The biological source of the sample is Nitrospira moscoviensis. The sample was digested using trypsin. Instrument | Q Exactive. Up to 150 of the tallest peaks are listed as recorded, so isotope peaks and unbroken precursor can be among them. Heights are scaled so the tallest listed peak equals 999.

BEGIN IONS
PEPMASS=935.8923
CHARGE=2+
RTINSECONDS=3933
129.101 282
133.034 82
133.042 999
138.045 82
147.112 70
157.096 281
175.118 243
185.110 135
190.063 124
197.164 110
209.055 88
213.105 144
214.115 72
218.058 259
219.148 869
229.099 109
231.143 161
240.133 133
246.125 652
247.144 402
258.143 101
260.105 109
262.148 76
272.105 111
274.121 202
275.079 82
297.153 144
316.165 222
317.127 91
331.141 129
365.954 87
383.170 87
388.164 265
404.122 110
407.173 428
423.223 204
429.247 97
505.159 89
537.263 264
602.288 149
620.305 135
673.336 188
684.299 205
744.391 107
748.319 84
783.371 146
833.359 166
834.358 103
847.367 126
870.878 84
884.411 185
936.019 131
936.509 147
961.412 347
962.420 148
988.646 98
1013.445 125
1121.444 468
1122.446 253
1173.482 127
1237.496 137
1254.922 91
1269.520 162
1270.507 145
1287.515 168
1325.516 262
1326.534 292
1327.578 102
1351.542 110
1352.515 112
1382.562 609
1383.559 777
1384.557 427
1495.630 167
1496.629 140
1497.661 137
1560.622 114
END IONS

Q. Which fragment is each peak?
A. imm. C(cam) 133.042 | a2 219.148 | b3 407.173 | b11-CH4SO 1384.557 | b2 247.144 | y1-H2O 129.101 | internal C[+57.0215]LN 388.164 | y4 537.263 | y5 684.299 | y3 423.223 | y7-CH4SO 884.411 | y9 1237.496 | y5-CH4SO 620.305 | y9-CH4SO 1173.482 | y6 847.367 | internal NC[+57.0215]E 404.122 | y10 1351.542 | y2-H2O 258.143 | y1 147.112

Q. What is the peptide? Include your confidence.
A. FVC[+57.0215]LNC[+57.0215]ETYM[+15.9949]NFEK (confident)
Probable co-eluting peptide: GVGC[+57.0215]LGGFC[+57.0215]GAC[+57.0215]ATYYR, charge 2, m/z 934.89; its peaks: b2 157.096 | y1 175.118 | y4 602.288 | y6 833.359 | y8 961.412 | y9 1121.444 | y12 1382.562